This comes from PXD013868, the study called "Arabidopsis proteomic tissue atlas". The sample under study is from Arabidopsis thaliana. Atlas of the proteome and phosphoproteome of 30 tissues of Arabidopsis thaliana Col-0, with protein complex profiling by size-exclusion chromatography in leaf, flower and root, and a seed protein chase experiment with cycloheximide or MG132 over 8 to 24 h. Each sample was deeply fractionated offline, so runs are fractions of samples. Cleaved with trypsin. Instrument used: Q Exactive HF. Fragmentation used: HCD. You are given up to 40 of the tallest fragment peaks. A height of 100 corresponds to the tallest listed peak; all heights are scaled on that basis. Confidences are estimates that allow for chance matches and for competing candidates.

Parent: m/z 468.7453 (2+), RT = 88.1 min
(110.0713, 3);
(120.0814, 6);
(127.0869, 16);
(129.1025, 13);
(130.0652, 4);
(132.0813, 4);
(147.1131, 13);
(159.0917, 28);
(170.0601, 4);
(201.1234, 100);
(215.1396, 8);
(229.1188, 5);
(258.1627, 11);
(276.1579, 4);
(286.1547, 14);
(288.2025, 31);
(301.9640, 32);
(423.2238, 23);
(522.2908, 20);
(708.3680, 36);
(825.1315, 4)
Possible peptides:
- DIWVFEK	0.98
Formula: C46H65N9O12
Precursor mass error: +0.8 ppm
Backbone bonds with an ion: 5 of 6
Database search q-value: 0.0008
Order not fixed by the main ion series: D1-I2
Peak identities: imm. F 120.0814; y1-H2O 129.1025; y1 147.1131; imm. W 159.0917; a2 201.1234; b2 229.1188; internal WV-CO 258.1627; y2 276.1579; internal WV 286.1547; y3 423.2238; y4 522.2908; y5 708.3680